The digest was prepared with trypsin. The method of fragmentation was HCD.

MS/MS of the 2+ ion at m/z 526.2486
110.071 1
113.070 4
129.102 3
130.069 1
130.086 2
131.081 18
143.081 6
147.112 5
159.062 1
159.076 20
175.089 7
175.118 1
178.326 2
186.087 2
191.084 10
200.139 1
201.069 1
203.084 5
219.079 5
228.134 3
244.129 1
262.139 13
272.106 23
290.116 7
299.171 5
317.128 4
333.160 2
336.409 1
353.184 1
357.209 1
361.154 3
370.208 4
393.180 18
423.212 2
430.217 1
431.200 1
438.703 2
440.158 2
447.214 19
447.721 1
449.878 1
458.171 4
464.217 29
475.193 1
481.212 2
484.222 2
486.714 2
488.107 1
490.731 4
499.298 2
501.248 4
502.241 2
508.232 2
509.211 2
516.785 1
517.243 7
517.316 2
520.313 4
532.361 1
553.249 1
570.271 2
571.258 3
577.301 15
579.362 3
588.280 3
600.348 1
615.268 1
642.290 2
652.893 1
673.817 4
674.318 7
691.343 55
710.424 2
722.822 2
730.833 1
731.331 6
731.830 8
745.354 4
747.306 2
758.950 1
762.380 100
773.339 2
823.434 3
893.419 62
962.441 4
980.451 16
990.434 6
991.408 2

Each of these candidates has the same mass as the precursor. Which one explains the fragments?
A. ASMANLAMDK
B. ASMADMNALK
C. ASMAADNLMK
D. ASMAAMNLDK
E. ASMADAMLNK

A

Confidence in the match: high, 99%
Fragment ions:
y1-H2O	129.102
y1-NH3	130.086
a2	131.081
y1	147.112
b2	159.076
int(MA-CO)	175.089
int(AN)	186.087
int(SM-CO)	191.084
int(NL-CO)	200.139
int(SM-H2O)	201.069
int(MA)	203.084
int(SM)	219.079
int(NL)	228.134
y2-H2O	244.129
y2	262.139
b3-H2O	272.106
b3	290.116
int(ANL)	299.171
int(MAN)	317.128
a4	333.160
b4	361.154
int(ANLA)	370.208
y3	393.180
y8-NH3²⁺	438.703
y8²⁺	447.214
b5-NH3	458.171
y4	464.217
b5	475.193
y9²⁺	490.731
precursor-H2O²⁺	517.243
b6-H2O	570.271
b6-NH3	571.258
y5	577.301
b6	588.280
b7-NH3	642.290
y6-NH3	674.318
y6	691.343
y7-NH3	745.354
y7	762.380
y8	893.419
y9-H2O	962.441
y9	980.451